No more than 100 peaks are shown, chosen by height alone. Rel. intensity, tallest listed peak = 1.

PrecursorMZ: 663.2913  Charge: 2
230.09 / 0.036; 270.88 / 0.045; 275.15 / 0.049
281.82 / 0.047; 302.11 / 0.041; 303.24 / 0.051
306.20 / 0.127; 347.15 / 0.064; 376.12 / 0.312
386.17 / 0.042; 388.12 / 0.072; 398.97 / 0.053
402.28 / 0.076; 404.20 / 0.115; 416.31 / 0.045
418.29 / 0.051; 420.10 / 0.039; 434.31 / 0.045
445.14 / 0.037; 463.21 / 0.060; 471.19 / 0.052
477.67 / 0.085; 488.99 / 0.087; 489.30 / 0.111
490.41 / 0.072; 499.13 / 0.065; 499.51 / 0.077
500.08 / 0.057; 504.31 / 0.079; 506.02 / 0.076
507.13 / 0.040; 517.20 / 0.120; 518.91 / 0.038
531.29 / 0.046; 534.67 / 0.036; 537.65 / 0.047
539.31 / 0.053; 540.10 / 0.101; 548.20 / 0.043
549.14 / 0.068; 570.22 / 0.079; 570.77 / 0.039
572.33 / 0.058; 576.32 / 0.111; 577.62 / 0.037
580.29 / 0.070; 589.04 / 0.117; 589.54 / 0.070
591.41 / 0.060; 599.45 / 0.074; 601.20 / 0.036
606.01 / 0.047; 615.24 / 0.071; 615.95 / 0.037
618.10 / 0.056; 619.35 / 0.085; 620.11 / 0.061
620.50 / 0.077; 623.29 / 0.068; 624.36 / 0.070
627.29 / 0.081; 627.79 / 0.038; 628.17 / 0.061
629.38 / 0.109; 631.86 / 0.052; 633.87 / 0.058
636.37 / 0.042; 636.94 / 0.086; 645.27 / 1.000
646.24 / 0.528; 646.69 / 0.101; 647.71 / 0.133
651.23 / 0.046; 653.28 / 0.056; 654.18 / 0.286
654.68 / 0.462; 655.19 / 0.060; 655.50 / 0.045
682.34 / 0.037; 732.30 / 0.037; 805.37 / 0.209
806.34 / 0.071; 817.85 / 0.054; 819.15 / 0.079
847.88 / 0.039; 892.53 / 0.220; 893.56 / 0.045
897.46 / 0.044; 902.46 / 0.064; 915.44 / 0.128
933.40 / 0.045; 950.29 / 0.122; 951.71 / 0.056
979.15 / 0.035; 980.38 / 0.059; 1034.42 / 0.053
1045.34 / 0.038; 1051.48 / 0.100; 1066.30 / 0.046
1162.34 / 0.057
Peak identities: 275.15 y2+, 347.15 b4+, 376.12 y3+, 489.30 y4+, 576.32 y5+, 618.10 b7-H2O+, 654.68 precursor-H2O++, 732.30 b8-H2O+, 805.37 y7+, 806.34 y7+ iso1, 892.53 y8+, 893.56 y8+ iso1, 933.40 b10-NH3+, 950.29 b10+, 1034.42 b11-NH3+, 1051.48 b11+, 1162.34 b12-NH3+
Top hit: GSDSSSDNSLTQK, probability 99%
Elemental formula: C50H84N16O26 | Theoretical neutral mass: 1324.5743 Da | Precursor mass error: -4.7 ppm | Matched intensity: 24% | Bonds covered: 7 of 12 | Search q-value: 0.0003 | Measured neutral mass: 1324.568 Da | Order not shown by the fragments: G1-S4, D7-N8, Q12-K13

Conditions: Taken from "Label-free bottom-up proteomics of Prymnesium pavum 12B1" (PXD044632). The sample is from Prymnesium parvum. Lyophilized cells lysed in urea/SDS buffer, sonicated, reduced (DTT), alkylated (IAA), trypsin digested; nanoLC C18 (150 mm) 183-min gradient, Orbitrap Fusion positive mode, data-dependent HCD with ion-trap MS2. Sample conditions: strain: 12B1; material: lyophilized cell pellet; extract: tryptic peptides (urea/SDS lysate). enzyme=trypsin. Instrument: Orbitrap Fusion (fragmentation by CID). Fragment masses are of low resolution, good to about 0.5 m/z.